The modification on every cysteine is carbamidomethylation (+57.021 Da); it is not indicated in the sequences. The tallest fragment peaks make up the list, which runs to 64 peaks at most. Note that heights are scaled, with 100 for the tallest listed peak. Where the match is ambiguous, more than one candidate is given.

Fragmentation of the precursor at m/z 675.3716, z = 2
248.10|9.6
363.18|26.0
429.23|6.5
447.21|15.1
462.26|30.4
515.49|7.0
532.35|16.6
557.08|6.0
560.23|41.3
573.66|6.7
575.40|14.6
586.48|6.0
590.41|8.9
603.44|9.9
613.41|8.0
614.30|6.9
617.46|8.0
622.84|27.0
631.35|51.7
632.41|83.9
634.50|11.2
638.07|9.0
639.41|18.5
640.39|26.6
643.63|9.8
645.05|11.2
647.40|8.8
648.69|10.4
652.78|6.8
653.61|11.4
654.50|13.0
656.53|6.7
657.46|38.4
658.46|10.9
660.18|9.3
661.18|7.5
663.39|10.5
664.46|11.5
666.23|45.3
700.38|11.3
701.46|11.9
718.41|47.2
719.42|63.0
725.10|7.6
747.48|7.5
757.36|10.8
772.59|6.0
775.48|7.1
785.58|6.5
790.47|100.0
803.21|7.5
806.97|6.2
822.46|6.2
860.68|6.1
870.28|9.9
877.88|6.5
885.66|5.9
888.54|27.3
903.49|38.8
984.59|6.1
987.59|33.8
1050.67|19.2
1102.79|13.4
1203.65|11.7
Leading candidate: GIEFLASGIVDTK (confident)
Modified residues: none | Molecular formula: C61H100N14O20 | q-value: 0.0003 | Protein match: Sorbitol dehydrogenase (gutB, Q06004) | Organism: Bacillus subtilis | Observed mass: 1348.729 Da | Residues the ladder does not order: G1-I2
Fragment matches:
  248.10 y2+
  363.18 y3+
  462.26 y4+
  575.40 y5+
  632.41 y6+
  719.42 y7+
  790.47 y8+
  903.49 y9+
  1050.67 y10+
  590.41 y11++
  447.21 b4+
  560.23 b5+
  631.35 b6+
  718.41 b7+
  775.48 b8+
  888.54 b9+
  987.59 b10+
  1203.65 b12+
  701.46 y7-H2O+
  772.59 y8-H2O+
  885.66 y9-H2O+
  638.07 y12-H2O++
  429.23 b4-H2O+
  613.41 b6-H2O+
  700.38 b7-H2O+
  757.36 b8-H2O+
  532.35 a5+
  747.48 a8+
  666.23 parent-H2O++

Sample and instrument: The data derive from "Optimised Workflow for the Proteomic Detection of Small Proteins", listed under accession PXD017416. Species: Bacillus subtilis subsp. subtilis str. 168. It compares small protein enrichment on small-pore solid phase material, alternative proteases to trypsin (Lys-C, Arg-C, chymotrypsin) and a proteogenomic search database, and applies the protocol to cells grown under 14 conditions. Recorded for this sample: strain: 168 trp+; material: cells; extract: Lys-C digest; method: LTQ Orbitrap Elite, CID. Digested with trypsin. Acquired with CID fragmentation. Fragment m/z values are accurate only to about 0.5.